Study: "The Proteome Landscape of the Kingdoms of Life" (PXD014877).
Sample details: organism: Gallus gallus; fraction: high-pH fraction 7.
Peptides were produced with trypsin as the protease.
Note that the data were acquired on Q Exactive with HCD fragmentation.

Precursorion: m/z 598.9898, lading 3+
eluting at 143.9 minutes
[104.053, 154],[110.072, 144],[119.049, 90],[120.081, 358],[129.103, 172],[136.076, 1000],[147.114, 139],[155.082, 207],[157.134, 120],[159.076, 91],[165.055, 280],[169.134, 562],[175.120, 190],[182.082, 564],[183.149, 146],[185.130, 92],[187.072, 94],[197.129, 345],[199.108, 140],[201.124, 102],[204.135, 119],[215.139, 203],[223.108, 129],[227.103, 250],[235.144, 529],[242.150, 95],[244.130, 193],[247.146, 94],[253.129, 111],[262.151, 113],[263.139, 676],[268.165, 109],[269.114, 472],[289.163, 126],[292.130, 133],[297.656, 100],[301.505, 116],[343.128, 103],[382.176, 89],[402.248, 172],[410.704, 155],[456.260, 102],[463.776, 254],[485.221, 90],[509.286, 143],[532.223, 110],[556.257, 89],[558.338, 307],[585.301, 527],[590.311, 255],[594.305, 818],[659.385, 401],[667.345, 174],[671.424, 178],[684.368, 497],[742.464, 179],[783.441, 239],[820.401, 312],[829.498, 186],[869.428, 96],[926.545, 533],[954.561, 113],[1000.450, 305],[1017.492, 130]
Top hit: EIAPAGAGMAPGLTGVIGGR
Conf.: 0.90
Modified residues: none
Explained intensity: 23%
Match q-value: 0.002
From protein: Uncharacterized protein (LOC100857197, A0A8V0YS78)
Species: Gallus gallus
Identified fragments:
926.545: y10
684.368: y16-NH3 2+
659.385: y7
558.338: y6
463.776: y10 2+
215.139: a2
175.120: y1
829.498: y9
667.345: b8
402.248: y4
104.053: imm(M)
289.163: y3
268.165: internal PGL
869.428: b10
485.221: internal PAGAGM